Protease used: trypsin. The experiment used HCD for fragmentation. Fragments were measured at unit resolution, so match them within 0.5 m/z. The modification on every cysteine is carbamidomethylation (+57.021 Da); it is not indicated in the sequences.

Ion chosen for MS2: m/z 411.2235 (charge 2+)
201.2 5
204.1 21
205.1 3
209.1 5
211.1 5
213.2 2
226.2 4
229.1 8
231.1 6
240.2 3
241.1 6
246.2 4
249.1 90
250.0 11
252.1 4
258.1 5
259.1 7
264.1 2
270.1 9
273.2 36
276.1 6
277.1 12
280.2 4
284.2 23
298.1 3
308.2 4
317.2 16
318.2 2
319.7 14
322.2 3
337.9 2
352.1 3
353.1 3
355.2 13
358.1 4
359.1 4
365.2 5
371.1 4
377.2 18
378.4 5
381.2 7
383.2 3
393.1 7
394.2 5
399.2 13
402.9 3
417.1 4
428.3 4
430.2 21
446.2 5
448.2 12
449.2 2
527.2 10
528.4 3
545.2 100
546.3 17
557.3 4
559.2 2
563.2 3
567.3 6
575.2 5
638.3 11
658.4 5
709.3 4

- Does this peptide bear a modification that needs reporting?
  No, none.

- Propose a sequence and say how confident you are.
  YLPATEK, high, 99%

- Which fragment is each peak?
    276.1 y(2)
  377.2 y(3)
  448.2 y(4)
  545.2 y(5)
  273.2 y(5)²⁺
  658.4 y(6)
  277.1 b(2)
  546.3 b(5)
  258.1 y(2)-H2O
  359.1 y(3)-H2O
  430.2 y(4)-H2O
  527.2 y(5)-H2O
  249.1 a(2)
  449.2 y(4)+i
  528.4 y(5)-H2O+i

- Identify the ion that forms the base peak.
  The peak at m/z 545.2 is y(5): the last 5 residues (PATEK), charge 1+.